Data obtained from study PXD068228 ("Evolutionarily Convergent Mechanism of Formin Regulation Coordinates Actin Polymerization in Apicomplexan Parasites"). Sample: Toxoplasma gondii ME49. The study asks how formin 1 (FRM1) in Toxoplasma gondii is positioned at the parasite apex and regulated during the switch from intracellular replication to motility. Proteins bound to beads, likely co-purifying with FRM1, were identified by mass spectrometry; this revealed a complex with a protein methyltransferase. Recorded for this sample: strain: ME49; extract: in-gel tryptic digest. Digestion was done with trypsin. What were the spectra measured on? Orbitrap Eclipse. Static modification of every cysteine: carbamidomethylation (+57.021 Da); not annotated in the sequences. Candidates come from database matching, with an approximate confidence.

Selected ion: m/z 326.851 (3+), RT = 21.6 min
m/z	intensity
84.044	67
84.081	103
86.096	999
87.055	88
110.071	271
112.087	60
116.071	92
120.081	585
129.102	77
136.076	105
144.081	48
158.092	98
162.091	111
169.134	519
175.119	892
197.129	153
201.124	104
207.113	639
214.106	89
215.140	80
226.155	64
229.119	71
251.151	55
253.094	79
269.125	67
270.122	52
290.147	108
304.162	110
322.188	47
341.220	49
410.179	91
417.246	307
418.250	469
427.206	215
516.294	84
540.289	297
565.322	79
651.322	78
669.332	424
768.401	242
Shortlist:
- IPVELHDR (confidence 0.99)
Modified residues: none
Molecular formula: C43H71N13O13
Monoisotopic mass: 977.5294 Da
Taxon: Toxoplasma gondii
Neutral mass: 977.531 Da
Order not shown by the fragments: I1-P2
Ion assignments: 84.04 Imm-E-H2O; 86.10 Imm-L/I; 110.07 Imm-H; 112.09 Imm-R-NH3; 158.09 y1-NH3+; 169.13 int. PV-CO; 175.12 y1+; 197.13 int. PV; 201.12 int. VE-CO; 214.11 y3++; 229.12 int. VE; 251.15 int. LH; 253.09 int. HD; 290.15 y2+; 410.18 y3-NH3+; 427.21 y3+; 540.29 y4+; 651.32 y5-H2O+; 669.33 y5+; 768.40 y6+